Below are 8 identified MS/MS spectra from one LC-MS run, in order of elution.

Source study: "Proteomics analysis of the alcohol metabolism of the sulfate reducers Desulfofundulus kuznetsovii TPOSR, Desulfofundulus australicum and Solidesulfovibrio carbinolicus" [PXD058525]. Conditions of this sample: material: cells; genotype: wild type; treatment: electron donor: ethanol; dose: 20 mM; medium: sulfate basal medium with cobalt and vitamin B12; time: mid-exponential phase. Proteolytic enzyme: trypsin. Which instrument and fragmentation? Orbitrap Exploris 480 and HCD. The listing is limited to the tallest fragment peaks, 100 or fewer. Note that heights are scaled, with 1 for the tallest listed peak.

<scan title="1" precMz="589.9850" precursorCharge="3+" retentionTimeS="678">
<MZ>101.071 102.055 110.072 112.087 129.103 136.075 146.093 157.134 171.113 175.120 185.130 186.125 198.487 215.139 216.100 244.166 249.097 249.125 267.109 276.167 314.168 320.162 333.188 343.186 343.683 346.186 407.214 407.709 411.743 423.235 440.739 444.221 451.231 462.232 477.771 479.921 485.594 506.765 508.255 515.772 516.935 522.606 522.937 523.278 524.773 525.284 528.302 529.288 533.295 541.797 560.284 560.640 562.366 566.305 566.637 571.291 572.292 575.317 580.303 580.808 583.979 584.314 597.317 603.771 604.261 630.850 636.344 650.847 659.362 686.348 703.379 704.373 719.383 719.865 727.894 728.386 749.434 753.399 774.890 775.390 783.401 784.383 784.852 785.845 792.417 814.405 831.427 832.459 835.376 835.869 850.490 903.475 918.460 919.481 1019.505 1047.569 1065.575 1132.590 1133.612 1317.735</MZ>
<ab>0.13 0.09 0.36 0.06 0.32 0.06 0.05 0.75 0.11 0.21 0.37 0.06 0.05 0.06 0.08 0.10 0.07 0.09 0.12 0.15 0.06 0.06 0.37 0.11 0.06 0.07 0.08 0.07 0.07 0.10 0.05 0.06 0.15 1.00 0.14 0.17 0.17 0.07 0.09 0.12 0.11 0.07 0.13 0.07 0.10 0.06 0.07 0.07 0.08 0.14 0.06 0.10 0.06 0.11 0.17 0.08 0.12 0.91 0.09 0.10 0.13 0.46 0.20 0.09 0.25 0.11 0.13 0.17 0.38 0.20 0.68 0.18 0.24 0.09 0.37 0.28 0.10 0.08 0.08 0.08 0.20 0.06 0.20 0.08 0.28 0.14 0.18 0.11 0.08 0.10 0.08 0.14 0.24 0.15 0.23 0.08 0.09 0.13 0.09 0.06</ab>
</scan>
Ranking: {"ALEHGKLTSQQIESAR": "99%"}
Precursor error: +3.2 ppm
Protein: Large ribosomal subunit protein uL16 (rplP, A0A4P6HNT5)
Peak assignments: imm Q (101.07), imm E (102.06), imm H (110.07), imm R-NH3 (112.09), a2 (157.13), y1 (175.12), b2 (185.13), internal GK (186.13), internal LT (215.14), internal SQ (216.10), internal EH (267.11), b3 (314.17), y3 (333.19), y6-H2O^2 (343.19), y6-NH3^2 (343.68), y7-H2O^2 (407.21), y7-NH3^2 (407.71), a4 (423.24), y4-H2O (444.22), b4 (451.23), y4 (462.23), y13^3 (485.59), b5 (508.26), b10-NH3^2 (524.77), b10^2 (533.30), y15^3 (566.31), y15^3 iso1 (566.64), y5 (575.32), precursor-H2O^3 (583.98), precursor-NH3^3 (584.31), b11^2 (597.32), y11^2 (630.85), b6 (636.34), y12-NH3^2 (650.85), y12^2 (659.36), y6-NH3 (686.35), y6 (703.38), y13-NH3^2 (719.38), y13^2 (727.89), b7 (749.43), y14-H2O^2 (783.40), y14^2 (792.42), y7-NH3 (814.41), y7 (831.43), b8-H2O (832.46), b8 (850.49), y8 (918.46), y9 (1019.51), b10-H2O (1047.57), b10 (1065.58), y10 (1132.59), y12 (1317.74)

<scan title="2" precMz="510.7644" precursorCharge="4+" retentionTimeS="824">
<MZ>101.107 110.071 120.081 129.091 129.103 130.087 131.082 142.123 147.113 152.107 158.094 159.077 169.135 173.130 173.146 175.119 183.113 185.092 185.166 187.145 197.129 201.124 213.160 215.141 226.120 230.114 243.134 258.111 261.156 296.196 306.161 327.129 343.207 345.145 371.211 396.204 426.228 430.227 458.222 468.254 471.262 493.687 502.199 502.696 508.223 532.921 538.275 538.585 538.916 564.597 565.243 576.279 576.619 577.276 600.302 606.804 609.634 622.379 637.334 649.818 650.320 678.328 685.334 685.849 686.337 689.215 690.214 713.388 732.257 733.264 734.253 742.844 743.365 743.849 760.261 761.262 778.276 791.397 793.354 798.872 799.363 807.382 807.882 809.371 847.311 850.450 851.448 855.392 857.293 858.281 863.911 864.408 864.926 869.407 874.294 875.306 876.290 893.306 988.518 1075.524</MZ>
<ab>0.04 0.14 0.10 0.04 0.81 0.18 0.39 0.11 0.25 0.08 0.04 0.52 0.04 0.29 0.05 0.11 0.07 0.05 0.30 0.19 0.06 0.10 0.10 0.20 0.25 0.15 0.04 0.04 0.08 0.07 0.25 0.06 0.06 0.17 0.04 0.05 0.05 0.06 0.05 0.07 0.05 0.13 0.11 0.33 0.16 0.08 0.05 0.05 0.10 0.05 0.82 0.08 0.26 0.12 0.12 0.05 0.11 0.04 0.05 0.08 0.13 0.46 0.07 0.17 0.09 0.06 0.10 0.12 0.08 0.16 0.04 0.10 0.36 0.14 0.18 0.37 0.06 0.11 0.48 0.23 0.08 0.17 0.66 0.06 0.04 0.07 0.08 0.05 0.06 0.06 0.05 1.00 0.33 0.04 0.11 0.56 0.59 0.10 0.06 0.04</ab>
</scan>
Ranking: {"LTVIEDASHSHHLEQPAR": "90%"}
Precursor error: +4.9 ppm
Protein: Proline iminopeptidase (C3Y92_01555, A0A4P6HHN3)
Peak assignments: imm H (110.07), y1-NH3 (158.09), y1 (175.12), a2 (187.15), b2-H2O (197.13), b2 (215.14), b3-H2O (296.20), y3 (343.21), y4 (471.26), y14^3 (538.59), y14^3 iso1 (538.92), y15^3 (576.28), y5 (600.30), y11^2 (649.82), y12^2 (685.33), y6 (713.39), y13^2 (742.84), y14-NH3^2 (798.87), y14^2 (807.38), y7 (850.45), y15-NH3^2 (855.39), y15^2 (863.91)

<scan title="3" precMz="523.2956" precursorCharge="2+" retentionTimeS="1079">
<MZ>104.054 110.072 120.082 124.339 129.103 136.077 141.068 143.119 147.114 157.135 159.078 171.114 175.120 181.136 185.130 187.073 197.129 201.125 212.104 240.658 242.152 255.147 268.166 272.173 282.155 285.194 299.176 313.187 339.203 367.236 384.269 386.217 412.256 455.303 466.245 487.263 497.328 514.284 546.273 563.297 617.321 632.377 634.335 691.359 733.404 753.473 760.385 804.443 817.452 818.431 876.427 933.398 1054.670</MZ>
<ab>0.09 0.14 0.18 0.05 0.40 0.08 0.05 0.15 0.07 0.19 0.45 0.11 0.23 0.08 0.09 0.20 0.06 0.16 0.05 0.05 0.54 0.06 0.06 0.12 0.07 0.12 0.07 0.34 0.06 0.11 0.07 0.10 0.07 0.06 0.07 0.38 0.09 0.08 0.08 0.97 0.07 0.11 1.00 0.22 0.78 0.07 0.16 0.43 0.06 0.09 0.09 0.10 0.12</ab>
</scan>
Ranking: {"AGLAVAPGYAR": "99%"}
Precursor error: +4.8 ppm
Protein: Tetratricopeptide repeat protein (C3Y92_02585, A0A4P6HGI8)
Peak assignments: imm Y (136.08), internal GL-CO (143.12), internal LA-CO (157.14), internal GL (171.11), y1 (175.12), internal LA (185.13), b3 (242.15), internal VAP (268.17), y5^2 (282.16), a4 (285.19), b4 (313.19), internal AVAP (339.20), b5 (412.26), y4 (466.25), y5-NH3 (546.27), y5 (563.30), y6 (634.34), y7 (733.40), y8 (804.44)

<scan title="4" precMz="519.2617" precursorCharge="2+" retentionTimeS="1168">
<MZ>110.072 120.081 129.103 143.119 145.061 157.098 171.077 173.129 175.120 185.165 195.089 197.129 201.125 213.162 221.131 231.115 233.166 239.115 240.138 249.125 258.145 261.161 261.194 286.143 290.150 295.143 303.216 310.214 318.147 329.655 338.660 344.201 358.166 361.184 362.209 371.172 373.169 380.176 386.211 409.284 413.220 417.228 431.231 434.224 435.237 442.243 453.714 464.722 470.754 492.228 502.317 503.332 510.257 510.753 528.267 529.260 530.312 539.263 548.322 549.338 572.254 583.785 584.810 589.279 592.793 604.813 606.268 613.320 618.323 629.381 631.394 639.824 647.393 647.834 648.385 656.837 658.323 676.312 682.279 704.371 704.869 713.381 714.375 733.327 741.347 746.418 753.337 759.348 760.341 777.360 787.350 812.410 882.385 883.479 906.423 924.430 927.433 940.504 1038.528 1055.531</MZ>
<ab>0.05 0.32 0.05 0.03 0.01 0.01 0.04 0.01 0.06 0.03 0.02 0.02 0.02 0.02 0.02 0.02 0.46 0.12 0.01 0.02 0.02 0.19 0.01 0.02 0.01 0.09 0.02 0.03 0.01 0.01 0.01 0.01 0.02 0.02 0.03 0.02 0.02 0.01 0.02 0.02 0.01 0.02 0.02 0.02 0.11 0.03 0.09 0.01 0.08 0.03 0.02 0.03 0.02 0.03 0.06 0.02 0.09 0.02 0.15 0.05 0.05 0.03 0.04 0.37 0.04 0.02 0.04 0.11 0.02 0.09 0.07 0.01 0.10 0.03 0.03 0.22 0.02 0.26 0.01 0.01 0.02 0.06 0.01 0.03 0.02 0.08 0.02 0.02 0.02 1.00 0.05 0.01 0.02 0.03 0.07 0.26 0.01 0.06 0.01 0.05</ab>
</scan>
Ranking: {"IFTSPMGER": "99%"}
Precursor error: +7.4 ppm
Protein: MBL fold metallo-hydrolase (C3Y92_04040, A0A4P6HJ40)
Peak assignments: imm F (120.08), y1 (175.12), internal FT-CO (221.13), internal FT-H2O (231.12), a2 (233.17), internal FT (249.13), b2 (261.16), internal TSP (286.14), y5^2 (295.14), y6-H2O^2 (329.66), y6^2 (338.66), b3-H2O (344.20), y3 (361.18), b3 (362.21), y7-H2O^2 (380.18), b4-H2O (431.23), y8-H2O^2 (453.71), y4 (492.23), precursor-H2O^2 (510.26), precursor-H2O^2 iso1 (510.75), y5-NH3 (572.25), y5 (589.28), y6 (676.31), y7-H2O (759.35), y7-NH3 (760.34), y7 (777.36), y8-H2O (906.42), y8 (924.43)
Probable second peptide in the scan: HTPVIVISGLDGHDQSIRK, 4+, precursor 518.79. Ions: b2 (239.12), y2 (303.22), b4 (435.24), y4 (503.33), b5 (548.32), y5 (631.39), b6 (647.39), y6 (746.42), y7 (883.48), y8 (940.50), y9 (1055.53)

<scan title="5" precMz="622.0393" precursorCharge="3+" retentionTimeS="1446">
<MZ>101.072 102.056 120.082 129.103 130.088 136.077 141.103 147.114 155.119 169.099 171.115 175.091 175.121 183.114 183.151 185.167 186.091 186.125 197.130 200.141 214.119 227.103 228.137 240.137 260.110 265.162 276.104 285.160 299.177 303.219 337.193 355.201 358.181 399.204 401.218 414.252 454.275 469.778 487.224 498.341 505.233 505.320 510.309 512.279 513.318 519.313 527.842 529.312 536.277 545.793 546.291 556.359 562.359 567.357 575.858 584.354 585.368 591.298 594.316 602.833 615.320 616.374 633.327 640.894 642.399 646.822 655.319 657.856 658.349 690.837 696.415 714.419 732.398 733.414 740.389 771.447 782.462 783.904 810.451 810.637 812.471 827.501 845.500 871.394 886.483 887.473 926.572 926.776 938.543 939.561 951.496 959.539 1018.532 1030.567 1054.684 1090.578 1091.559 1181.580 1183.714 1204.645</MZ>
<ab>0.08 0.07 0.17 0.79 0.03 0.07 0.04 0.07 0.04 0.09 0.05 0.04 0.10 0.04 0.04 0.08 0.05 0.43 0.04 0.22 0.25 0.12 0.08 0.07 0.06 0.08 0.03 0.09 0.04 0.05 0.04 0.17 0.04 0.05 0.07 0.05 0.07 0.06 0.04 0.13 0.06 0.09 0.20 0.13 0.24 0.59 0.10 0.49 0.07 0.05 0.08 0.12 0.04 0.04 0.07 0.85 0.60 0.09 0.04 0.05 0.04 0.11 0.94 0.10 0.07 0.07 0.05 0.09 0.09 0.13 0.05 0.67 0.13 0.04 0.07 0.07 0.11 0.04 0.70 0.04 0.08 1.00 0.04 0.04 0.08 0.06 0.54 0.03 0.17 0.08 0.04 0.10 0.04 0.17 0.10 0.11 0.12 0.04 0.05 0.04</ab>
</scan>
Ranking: {"RASVVAPEKVIESPLLR": "90%"}
Precursor error: +1.0 ppm
Protein: Dihydroxy-acid dehydratase (ilvD, A0A4P6HF65)
Peak assignments: imm E (102.06), internal AP-CO (141.10), internal AP (169.10), internal VA (171.12), y1 (175.12), internal PE (227.10), internal PEK (355.20), b4 (414.25), b9^2 (469.78), y4 (498.34), b10-H2O^2 (510.31), b5 (513.32), b10^2 (519.31), y9^2 (527.84), a6 (556.36), y5-H2O (567.36), b11^2 (575.86), b6 (584.35), y5 (585.37), precursor-NH3^3 (616.37), y11^2 (640.89), y6-H2O (696.42), y6 (714.42), a8 (782.46), b8 (810.45), y7 (827.50), b16^2 (845.50), y8 (926.57), b9 (938.54), y9 (1054.68), y10 (1183.71)
Probable second peptide in the scan: NVANLVPPYEK, 2+, precursor 622.34. Ions: y1 (147.11), b2 (214.12), b3 (285.16), b4 (399.20), y4 (536.28), y5 (633.33), y6 (732.40), y9 (1030.57)

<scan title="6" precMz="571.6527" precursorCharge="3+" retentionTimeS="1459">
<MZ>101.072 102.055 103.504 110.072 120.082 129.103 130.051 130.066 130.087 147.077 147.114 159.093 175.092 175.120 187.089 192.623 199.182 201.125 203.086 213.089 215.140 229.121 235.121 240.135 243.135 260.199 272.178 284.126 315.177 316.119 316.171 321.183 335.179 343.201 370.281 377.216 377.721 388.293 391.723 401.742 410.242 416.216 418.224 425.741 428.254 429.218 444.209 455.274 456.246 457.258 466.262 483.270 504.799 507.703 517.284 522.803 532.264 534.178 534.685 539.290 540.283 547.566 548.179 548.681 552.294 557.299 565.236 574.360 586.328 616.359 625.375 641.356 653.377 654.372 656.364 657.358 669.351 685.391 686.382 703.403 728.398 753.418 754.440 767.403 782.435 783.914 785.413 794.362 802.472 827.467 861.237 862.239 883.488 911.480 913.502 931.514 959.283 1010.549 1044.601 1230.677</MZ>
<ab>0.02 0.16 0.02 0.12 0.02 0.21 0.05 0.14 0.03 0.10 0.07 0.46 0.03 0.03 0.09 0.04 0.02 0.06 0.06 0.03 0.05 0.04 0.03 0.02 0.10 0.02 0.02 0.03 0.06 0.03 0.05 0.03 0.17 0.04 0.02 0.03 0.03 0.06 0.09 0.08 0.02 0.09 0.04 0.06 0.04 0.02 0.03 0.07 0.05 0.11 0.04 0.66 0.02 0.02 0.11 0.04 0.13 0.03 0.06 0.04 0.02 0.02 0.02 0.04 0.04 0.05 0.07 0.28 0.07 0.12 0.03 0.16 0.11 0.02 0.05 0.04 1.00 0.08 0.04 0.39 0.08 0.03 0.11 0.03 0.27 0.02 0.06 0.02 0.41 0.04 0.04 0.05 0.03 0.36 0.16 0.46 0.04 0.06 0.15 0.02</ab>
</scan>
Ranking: {"RGTPAWLEVEGEKLK": "99%"}
Precursor error: +6.2 ppm
Protein: Small ribosomal subunit protein uS4 (rpsD, A0A4P6HSP9)
Peak assignments: imm E (102.06), y1-H2O (129.10), y1-NH3 (130.09), y1 (147.11), imm W (159.09), internal EV-CO (201.13), internal LE-CO (215.14), internal EV (229.12), internal LE (243.14), y2 (260.20), b3 (315.18), b6^2 (335.18), y6-H2O^2 (343.20), y3-H2O (370.28), y3 (388.29), b7^2 (391.72), y7^2 (401.74), internal GEKL (428.25), internal WLE (429.22), internal EGEK (444.21), a5 (455.27), b8^2 (456.25), y8-H2O^2 (457.26), y8^2 (466.26), b5 (483.27), y9^2 (522.80), y5 (574.36), a6 (641.36), b6 (669.35), y6-H2O (685.39), y6-NH3 (686.38), y6 (703.40), a7 (754.44), b7 (782.44), b14^2 (783.91), y7 (802.47), a8 (883.49), b8 (911.48), y8-H2O (913.50), y8 (931.51), b9 (1010.55), y9 (1044.60), y10 (1230.68)

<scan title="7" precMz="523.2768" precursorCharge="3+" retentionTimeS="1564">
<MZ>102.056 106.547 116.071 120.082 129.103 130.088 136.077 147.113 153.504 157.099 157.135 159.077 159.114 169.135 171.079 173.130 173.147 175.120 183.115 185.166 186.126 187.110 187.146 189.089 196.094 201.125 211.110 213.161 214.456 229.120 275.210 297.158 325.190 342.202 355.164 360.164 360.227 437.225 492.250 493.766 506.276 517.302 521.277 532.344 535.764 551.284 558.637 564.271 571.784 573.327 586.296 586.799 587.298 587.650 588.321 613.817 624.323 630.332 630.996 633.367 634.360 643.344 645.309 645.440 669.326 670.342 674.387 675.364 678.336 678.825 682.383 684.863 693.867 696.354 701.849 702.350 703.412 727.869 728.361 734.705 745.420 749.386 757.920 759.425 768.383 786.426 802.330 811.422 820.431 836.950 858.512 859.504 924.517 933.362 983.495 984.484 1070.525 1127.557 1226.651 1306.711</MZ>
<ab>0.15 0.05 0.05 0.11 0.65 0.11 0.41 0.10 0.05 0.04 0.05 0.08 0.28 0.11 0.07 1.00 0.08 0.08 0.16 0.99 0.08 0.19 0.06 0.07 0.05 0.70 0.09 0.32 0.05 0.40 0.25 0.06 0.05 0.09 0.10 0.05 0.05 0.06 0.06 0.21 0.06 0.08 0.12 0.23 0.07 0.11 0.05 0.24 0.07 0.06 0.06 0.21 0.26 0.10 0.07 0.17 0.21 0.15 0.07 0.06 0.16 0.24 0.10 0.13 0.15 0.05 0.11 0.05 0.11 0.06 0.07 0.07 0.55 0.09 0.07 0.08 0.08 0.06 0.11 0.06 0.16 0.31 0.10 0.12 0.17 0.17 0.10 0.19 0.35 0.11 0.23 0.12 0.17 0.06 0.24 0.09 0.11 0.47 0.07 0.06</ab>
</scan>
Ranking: {"IVEVGSYADLMDKK": "99%"}
Precursor error: +7.8 ppm
Protein: ABC transporter ATP-binding protein (C3Y92_01065, A0A4V0YQD3)
Peak assignments: imm E (102.06), y1-H2O (129.10), y1-NH3 (130.09), imm Y (136.08), y1 (147.11), a2 (185.17), y3-NH3^2 (187.11), b2 (213.16), y2 (275.21), b3 (342.20), y8^2 (492.25), y4 (521.28), y9^2 (535.76), y10^2 (564.27), y11^2 (613.82), y5 (634.36), y12-H2O^2 (669.33), y12^2 (678.34), b13-H2O^2 (702.35), y13^2 (727.87), y6 (749.39), y7 (820.43), y8 (983.50), y9 (1070.53), y10 (1127.56)
Probable second peptide in the scan: STIASLDALR, 2+, precursor 523.80. Ions: y1 (175.12), b2 (189.09), b6 (573.33), y6 (674.39), y7 (745.42), y8 (858.51)

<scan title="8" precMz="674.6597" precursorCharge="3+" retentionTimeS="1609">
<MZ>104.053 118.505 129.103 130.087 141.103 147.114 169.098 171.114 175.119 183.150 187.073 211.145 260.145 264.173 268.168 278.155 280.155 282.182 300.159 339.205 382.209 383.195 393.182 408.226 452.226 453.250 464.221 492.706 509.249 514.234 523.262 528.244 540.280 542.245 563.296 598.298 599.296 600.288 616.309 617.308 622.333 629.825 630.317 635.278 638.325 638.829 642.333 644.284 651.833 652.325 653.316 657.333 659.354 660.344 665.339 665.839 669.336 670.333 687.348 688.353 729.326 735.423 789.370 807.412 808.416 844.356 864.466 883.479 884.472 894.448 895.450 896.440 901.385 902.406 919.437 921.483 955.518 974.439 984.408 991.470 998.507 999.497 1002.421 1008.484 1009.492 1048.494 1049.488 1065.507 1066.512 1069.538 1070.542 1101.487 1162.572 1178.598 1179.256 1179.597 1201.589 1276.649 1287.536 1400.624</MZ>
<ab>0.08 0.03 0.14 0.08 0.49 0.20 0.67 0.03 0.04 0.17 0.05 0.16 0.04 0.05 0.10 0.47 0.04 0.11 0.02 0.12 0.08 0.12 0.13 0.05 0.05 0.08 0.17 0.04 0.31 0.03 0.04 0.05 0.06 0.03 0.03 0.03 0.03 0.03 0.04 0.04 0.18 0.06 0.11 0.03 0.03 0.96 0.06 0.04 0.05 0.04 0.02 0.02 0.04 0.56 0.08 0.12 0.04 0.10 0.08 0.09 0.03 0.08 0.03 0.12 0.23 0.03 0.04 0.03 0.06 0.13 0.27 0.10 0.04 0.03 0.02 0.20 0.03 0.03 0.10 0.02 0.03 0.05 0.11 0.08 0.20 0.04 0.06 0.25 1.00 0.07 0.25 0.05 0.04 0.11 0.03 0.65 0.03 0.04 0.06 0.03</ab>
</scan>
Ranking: {"SDRPTGDDGTVGELLGYNR": "90%"}
Precursor error: +6.1 ppm
Protein: Uncharacterized protein (C3Y92_02085, A0A4P6HH62)
Peak assignments: y1 (175.12), y3 (452.23), b10-H2O^2 (492.71), y4 (509.25), b11-H2O^2 (542.25), y5 (622.33), b13-H2O^2 (635.28), y12-H2O^2 (638.33), b13^2 (644.28), b7 (729.33), y6 (735.42), b8 (844.36), y7 (864.47), b9 (901.39), y8 (921.48), b10-H2O (984.41), b10 (1002.42), b11 (1101.49), y11 (1178.60), y12-NH3 (1276.65), b13 (1287.54), b14 (1400.62)
Probable second peptide in the scan: APLGNSFPVADMK, 2+, precursor 673.84. Ions: y1 (147.11), b2 (169.10), y2 (278.16), b3 (282.18), b4 (339.21), y3 (393.18), b5 (453.25), y4 (464.22), b6 (540.28), y6 (660.34), b7 (687.35), y7 (807.41), y8 (894.45), y9 (1008.48), y10 (1065.51), b11 (1069.54)